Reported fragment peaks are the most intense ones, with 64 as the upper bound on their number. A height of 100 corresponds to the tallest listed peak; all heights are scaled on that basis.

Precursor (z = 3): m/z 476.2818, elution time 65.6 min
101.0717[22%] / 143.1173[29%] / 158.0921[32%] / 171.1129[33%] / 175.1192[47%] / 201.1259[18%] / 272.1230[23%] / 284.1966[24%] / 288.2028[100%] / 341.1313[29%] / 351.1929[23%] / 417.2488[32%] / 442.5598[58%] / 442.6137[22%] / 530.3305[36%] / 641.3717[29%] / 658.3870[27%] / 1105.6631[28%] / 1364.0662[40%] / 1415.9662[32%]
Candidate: IGIVGDITQIEIR
Assignment confidence: high
Other possibilities: none found
Mods: none
Elemental formula: C63H111N17O20
Share of listed intensity explained: 59%
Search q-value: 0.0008
Observed mass: 1425.824 Da
Residues the ladder does not order: I1-G2, V4-T8
Fragment ions:
175.1192	y1+
288.2028	y2+
417.2488	y3+
530.3305	y4+
658.3870	y5+
171.1129	b2+
284.1966	b3+
158.0921	y1-NH3+
143.1173	a2+
272.1230	int. VGD
101.0717	Q immonium

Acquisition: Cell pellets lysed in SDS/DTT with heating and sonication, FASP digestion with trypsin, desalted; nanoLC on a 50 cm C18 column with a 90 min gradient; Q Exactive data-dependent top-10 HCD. Conditions of this sample: material: cell pellet. Cleaved with trypsin. The experiment used Q Exactive as its mass spectrometer.